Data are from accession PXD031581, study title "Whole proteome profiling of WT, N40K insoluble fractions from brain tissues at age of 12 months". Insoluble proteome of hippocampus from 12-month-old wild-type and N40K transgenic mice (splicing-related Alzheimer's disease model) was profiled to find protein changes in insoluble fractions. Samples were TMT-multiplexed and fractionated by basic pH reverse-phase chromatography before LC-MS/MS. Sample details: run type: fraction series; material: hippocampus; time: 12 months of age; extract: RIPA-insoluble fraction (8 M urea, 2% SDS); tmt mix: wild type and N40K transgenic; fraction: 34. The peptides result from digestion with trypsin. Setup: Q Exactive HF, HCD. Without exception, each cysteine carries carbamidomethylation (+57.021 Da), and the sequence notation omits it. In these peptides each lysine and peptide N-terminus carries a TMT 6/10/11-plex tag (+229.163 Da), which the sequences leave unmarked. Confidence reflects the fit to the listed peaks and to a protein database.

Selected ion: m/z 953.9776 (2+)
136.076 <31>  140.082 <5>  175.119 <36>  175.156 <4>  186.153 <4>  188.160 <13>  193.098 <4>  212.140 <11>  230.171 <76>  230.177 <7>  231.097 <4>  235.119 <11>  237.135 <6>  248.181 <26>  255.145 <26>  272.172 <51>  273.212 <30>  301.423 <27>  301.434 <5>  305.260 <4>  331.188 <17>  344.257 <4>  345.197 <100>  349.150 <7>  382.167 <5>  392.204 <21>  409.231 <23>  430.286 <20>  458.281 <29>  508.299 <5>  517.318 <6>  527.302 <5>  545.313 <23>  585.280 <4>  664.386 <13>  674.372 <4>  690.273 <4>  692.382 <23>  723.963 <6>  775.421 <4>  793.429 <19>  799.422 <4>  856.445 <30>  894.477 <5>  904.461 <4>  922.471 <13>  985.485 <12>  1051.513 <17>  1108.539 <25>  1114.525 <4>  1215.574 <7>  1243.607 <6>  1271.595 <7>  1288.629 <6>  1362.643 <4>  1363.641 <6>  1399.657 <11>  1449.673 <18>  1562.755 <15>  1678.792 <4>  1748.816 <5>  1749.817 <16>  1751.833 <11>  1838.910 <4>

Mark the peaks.
175.119 -> y1 | 272.172 -> y2 | 409.231 -> y3 | 508.299 -> y4 | 799.422 -> y6 | 856.445 -> y7 | 985.485 -> y8 | 1114.525 -> y9 | 1215.574 -> y10 | 1362.643 -> y11 | 1449.673 -> y12 | 1562.755 -> y13 | 345.197 -> b1 | 458.281 -> b2 | 545.313 -> b3 | 692.382 -> b4 | 793.429 -> b5 | 922.471 -> b6 | 1051.513 -> b7 | 1108.539 -> b8 | 1271.595 -> b9 | 1399.657 -> b10 | 255.145 -> y2-NH3 | 392.204 -> y3-NH3 | 527.302 -> b3-H2O | 674.372 -> b4-H2O | 775.421 -> b5-H2O | 904.461 -> b6-H2O | 430.286 -> a2 | 517.318 -> a3 | 664.386 -> a4 | 894.477 -> a6 | 1243.607 -> a9 | 231.097 -> int. TE | 235.119 -> int. HP | 237.135 -> int. VH | 349.150 -> int. GYQ | 136.076 -> imm Y | 230.171 -> intact tag | 1363.641 -> y11 13C

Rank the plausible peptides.
- DLSFTEEGYQVHPR	almost certain

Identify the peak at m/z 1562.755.
Ion: y13. m/z: 1562.755. Corresponds to the last 13 residues (LSFTEEGYQVHPR), charge 1+.

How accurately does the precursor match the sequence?
By calculation the m/z is 953.9785, which means an error of -0.9 ppm.